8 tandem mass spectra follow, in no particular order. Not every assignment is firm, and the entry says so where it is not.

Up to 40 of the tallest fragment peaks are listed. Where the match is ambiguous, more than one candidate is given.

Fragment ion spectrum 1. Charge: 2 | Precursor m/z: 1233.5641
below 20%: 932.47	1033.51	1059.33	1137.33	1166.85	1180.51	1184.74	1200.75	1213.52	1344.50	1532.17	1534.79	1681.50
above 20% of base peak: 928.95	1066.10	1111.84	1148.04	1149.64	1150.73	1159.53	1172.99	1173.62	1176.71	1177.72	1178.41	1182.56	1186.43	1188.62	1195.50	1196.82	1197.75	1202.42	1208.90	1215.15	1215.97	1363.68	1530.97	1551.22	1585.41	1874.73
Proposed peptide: SSSSASSPSPLDSTAATQVQDASER
Confidence in the match: about even
Explained peaks:
932.47: y8+
1033.51: y9+
1344.50: b15-H2O+
1363.68: y13+
1534.79: b17+

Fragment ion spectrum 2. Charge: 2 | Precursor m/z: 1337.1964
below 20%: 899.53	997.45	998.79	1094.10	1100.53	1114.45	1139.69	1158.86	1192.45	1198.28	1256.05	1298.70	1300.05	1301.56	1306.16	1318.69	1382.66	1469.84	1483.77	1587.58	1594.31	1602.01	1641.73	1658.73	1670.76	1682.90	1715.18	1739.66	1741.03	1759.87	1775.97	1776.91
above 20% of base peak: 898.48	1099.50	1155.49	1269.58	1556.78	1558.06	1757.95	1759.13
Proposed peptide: TSEIEEITTISSLNSAVPANGLEVAK
Confidence in the match: highly likely
Share of listed intensity explained: 57%
Explained peaks:
898.48: y9+
899.53: y9+ isotope
997.45: y10+
1099.50: b10-H2O+
1100.53: b10-H2O+ isotope
1155.49: y12+
1269.58: y13+
1382.66: y14+
1469.84: y15+
1556.78: y16+
1658.73: b16-H2O+
1757.95: b17-H2O+
1759.13: b17-H2O+ isotope
1775.97: b17+
1776.91: b17+ isotope

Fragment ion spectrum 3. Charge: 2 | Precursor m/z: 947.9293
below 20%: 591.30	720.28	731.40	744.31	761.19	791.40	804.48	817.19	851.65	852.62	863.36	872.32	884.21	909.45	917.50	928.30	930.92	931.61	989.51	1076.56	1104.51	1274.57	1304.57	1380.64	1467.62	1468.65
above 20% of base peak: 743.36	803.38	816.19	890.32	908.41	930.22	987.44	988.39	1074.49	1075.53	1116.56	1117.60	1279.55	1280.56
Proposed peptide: TYYSTYEPVAEEWTR
Confidence in the match: almost certain
Share of listed intensity explained: 51%
Explained peaks:
591.30: y4+
720.28: y5+
791.40: y6+
816.19: y13++
890.32: b7-H2O+ or y7+
908.41: b7+
987.44: y8+
988.39: y8+ isotope
1104.51: b9+
1116.56: y9+
1117.60: y9+ isotope
1279.55: y10+
1280.56: y10+ isotope
1304.57: b11+
1380.64: y11+
1467.62: y12+
1468.65: y12+ isotope

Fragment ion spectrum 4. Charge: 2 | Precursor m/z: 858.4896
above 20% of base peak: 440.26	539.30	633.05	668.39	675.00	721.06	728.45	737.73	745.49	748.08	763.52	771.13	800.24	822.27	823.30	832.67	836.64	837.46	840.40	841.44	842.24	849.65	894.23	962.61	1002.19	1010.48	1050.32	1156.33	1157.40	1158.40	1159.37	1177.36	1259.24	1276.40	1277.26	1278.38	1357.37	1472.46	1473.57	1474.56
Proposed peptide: FLVSIFDGGIGAVPVPK
Confidence in the match: highly likely
Share of listed intensity explained: 42%
Explained peaks:
440.26: y4+
539.30: y5+
728.45: y15++
822.27: b7+
849.65: prec-H2O++
894.23: y10+
1156.33: y12+
1159.37: b12-H2O+
1177.36: b12+
1276.40: b13+
1277.26: b13+ isotope
1472.46: b15+
1473.57: b15+ isotope

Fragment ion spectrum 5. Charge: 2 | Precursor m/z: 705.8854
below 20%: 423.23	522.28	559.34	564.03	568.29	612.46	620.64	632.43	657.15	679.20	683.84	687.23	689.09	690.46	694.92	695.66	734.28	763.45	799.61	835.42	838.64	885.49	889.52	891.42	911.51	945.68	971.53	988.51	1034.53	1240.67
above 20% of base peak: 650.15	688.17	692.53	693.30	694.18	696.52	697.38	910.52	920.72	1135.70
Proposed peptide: VANSEFLQVYLK
Confidence in the match: almost certain
Share of listed intensity explained: 32%
Explained peaks:
423.23: y3+
522.28: y4+
564.03: y9++
632.43: y5-H2O+
696.52: prec-H2O++
763.45: y6+
889.52: b8+
910.52: y7+
911.51: y7+ isotope
971.53: b9-NH3+
988.51: b9+
1240.67: y10+

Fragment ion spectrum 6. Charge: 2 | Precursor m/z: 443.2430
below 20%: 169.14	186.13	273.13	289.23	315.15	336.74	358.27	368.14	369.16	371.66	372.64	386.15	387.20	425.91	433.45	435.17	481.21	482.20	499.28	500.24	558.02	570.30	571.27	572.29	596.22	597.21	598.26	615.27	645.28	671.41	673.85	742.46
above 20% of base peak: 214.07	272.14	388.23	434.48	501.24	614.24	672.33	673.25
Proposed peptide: NVTALDPR
Confidence in the match: almost certain
Share of listed intensity explained: 78%
Explained peaks:
186.13: a2+
214.07: b2+
272.14: y2+
315.15: b3+
336.74: y6++
358.27: a4+
368.14: b4-H2O+
386.15: b4+
387.20: y3+
434.48: prec-H2O++
435.17: prec-NH3++
481.21: b5-H2O+
499.28: b5+
500.24: y4+
571.27: y5+
572.29: y5+ isotope
596.22: b6-H2O+
614.24: b6+
615.27: b6+ isotope
672.33: y6+
673.25: y6+ isotope

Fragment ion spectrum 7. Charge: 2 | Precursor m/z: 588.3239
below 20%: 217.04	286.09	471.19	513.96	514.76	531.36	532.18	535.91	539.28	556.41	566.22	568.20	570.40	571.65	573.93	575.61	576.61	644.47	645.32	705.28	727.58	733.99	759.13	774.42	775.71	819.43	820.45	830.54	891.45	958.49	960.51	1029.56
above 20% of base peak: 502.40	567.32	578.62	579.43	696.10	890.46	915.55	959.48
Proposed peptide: TAIANIPYGGAK
Confidence in the match: almost certain
Share of listed intensity explained: 44%
Explained peaks:
286.09: b3+
471.19: b5+
502.40: y10++
566.22: b6-H2O+
567.32: b6-NH3+
568.20: b6-NH3+ isotope
579.43: prec-H2O++
705.28: y7+
819.43: y8+
820.45: y8+ isotope
890.46: y9+
891.45: y9+ isotope
958.49: b10+
1029.56: b11+

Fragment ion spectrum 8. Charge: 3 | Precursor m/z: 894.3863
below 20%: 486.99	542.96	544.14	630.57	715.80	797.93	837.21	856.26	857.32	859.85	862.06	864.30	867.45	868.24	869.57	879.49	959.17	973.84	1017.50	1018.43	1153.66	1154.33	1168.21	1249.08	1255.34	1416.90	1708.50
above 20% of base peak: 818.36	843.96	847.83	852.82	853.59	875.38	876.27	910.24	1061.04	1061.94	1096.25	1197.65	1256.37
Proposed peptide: GTESDASSELPTEM(ox)QEPQEDSNRK
Confidence in the match: highly likely
Share of listed intensity explained: 43%
Explained peaks:
843.96: y14-H2O++
852.82: y14++
864.30: b9+
875.38: y23+++
876.27: y7+
973.84: y16++
1017.50: y17++
1061.04: y18++
1154.33: y20++
1197.65: y21++
1708.50: b16+

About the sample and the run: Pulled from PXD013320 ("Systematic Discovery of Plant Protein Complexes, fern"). The analysed material came from Ceratopteris richardii. Proteins were proteolysed with trypsin. These spectra were measured on Orbitrap Fusion. The fragment scans are low resolution (about ±0.5 m/z).